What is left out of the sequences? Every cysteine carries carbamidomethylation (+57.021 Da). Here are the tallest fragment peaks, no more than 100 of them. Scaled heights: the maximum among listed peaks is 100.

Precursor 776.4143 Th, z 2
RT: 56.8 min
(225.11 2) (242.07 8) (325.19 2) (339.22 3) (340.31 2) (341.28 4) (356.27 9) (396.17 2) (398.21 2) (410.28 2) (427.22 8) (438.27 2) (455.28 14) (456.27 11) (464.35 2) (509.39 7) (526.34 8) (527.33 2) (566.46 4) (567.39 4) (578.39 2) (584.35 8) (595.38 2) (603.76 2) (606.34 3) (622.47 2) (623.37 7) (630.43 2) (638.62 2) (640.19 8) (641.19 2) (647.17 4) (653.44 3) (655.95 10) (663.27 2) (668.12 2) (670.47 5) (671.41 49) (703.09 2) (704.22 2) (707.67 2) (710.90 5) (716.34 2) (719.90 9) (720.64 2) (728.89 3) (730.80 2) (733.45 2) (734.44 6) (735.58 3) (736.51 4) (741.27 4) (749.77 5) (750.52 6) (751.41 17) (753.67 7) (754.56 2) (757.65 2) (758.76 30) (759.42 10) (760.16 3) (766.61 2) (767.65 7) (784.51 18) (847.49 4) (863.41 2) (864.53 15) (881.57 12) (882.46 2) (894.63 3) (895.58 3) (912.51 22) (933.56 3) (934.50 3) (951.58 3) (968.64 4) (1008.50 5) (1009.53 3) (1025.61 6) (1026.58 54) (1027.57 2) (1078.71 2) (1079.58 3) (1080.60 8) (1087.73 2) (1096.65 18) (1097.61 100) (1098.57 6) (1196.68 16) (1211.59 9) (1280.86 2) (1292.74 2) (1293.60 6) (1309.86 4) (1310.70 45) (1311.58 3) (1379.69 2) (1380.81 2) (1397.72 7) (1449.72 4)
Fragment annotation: 225.11: b(2)-17 | 242.07: b(2) | 339.22: b(3)-17 | 341.28: y(3) | 356.27: b(3) | 427.22: a(4) | 455.28: b(4) | 456.27: y(4) | 509.39: b(5)-17 | 526.34: b(5) | 527.33: b(5) 13C | 584.35: y(5) | 622.47: b(6)-18 | 623.37: b(6)-17 | 640.19: b(6) | 641.19: b(6) 13C | 653.44: y(6)-18 | 655.95: y(12)^2 | 671.41: y(6) | 719.90: y(13)^2 | 750.52: b(7)-18 | 751.41: b(7)-17 | 784.51: y(7) | 864.53: b(8)-17 | 881.57: b(8) | 882.46: b(8) 13C | 895.58: y(8)-17 | 912.51: y(8) | 951.58: b(9)-17 | 968.64: b(9) | 1008.50: y(9)-18 | 1026.58: y(9) | 1027.57: y(9) 13C | 1080.60: y(10)-17 | 1096.65: b(10) | 1097.61: y(10) | 1098.57: y(10) 13C | 1196.68: y(11) | 1211.59: b(11) | 1292.74: y(12)-18 | 1293.60: y(12)-17 | 1310.70: y(12) | 1311.58: y(12) 13C | 1379.69: b(13)-18 | 1380.81: b(13)-17 | 1397.72: b(13)
Possible peptides:
1. LQNVANQLSQDSVK[Label:13C(6)15N(2)] (prob. 99%)
Elemental formula: C58[13C]6H110N18[15N]2O24 | Matched intensity: 74% | Bonds covered: 12 of 13 | From protein: NAD-dependent epimerase/dehydratase (NWMN_2375, A0A0H3KAF8) | Neutral mass: 1550.814 Da | Residues whose order the peaks leave open: S12-V13

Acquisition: The sample was taken from Staphylococcus aureus subsp. aureus str. Newman. Proteolysis: trypsin. MS2 fragmentation method: CID. Expect fragment mass errors of up to 0.5 m/z.